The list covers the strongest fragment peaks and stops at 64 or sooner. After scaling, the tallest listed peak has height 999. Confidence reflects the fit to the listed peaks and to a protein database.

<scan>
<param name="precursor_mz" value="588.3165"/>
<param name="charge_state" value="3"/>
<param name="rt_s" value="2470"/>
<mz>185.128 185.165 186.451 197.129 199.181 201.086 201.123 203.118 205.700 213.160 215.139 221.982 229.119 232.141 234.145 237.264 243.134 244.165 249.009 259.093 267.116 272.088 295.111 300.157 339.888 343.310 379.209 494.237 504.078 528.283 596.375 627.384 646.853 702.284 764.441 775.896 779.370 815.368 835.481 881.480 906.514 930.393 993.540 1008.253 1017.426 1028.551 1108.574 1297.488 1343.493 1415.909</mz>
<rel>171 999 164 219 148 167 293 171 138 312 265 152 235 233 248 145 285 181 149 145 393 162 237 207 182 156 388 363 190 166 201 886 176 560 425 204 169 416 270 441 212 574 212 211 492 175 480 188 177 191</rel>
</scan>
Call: VLEEALDSAAHPLLER
Match confidence: very high
Alternatives: none in contention
Modifications: none
Monoisotopic mass: 1761.9261 Da
Share of listed intensity explained: 31%
Protein match: Polyphosphate kinase 2 (ppk2, O68984)
Species: Chlorobaculum tepidum
Peak identities:
y5+	627.384
y6+ +H	764.441
y7+ +A	835.481
y8+ +A	906.514
y9+ +S	993.540
y10+ +D	1108.574
y12++ +AL	646.853
y14++ +EE	775.896
b2+ +VL	213.160
a2+	185.165
internal-ALD	300.157

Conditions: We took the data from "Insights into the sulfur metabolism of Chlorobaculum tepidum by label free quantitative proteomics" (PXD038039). The sample was prepared from Chlorobaculum tepidum TLS. The digestion used trypsin. The method of fragmentation was HCD.